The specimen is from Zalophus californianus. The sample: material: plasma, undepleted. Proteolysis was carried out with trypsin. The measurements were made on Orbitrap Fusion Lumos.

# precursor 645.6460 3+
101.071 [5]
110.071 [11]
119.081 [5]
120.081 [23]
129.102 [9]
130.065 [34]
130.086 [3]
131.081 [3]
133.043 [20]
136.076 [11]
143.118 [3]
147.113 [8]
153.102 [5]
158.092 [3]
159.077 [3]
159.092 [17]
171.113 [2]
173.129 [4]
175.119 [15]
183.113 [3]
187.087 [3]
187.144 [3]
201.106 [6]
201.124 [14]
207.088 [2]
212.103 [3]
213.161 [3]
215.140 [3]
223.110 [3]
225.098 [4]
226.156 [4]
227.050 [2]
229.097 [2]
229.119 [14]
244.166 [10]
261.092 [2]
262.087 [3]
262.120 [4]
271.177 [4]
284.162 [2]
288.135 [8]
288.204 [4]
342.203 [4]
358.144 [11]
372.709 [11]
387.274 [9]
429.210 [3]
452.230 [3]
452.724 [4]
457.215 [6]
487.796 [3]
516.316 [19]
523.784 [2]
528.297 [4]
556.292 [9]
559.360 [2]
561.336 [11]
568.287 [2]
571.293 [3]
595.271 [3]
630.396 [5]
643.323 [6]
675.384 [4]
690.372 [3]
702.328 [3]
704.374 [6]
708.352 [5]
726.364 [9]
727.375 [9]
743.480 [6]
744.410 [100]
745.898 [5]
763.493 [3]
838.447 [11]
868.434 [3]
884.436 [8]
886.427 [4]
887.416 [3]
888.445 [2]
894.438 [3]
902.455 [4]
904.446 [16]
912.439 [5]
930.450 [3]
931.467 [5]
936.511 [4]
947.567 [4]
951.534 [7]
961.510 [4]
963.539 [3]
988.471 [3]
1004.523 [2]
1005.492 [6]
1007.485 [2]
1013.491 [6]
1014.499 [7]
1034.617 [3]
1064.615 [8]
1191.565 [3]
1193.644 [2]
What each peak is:
175.119  y1 +R
288.204  y2 +L
387.274  y3 +V
516.316  y4 +E
744.410  y6 +PM
372.709  y6 2+
904.446  y7 +C[Carbamidomethyl]
452.724  y7 2+
1005.492  y8 +T
1191.565  y9 +W
159.077  b2 +GT
556.292  b5 +FIH
643.323  b6 +S
930.450  b8 +TW
158.092  y1-NH3
271.177  y2-NH3
886.427  y7-H2O
887.416  y7-NH3
988.471  y8-NH3
288.135  b3-H2O
726.364  b7-H2O
912.439  b8-H2O
1013.491  b9-H2O
131.081  a2
528.297  a5
902.455  a8
201.124  int. EV-CO
207.088  int. HS-H2O
213.161  int. VL
225.098  int. HS
229.119  int. EV
261.092  int. ME
262.087  int. TC[Carbamidomethyl]
342.203  int. EVL
358.144  int. PME
457.215  int. PMEV
110.071  immonium H
120.081  immonium F
133.043  immonium C(cam)
159.092  immonium W
1014.499  b9-H2O 13C
Putative peptide: GTFIHSTWTC[Carbamidomethyl]PMEVLR
Probability: 0.99
PTMs: carbamidomethylation on C10 | Chemical formula: C86H131N23O24S2 | Theoretical neutral mass: 1933.9179 Da | Error: -0.9 ppm | Source protein: Guanine deaminase (GDA, A0A6J2EP59) | Location: 15-30 | Organism: Zalophus californianus | Measured neutral mass: 1933.916 Da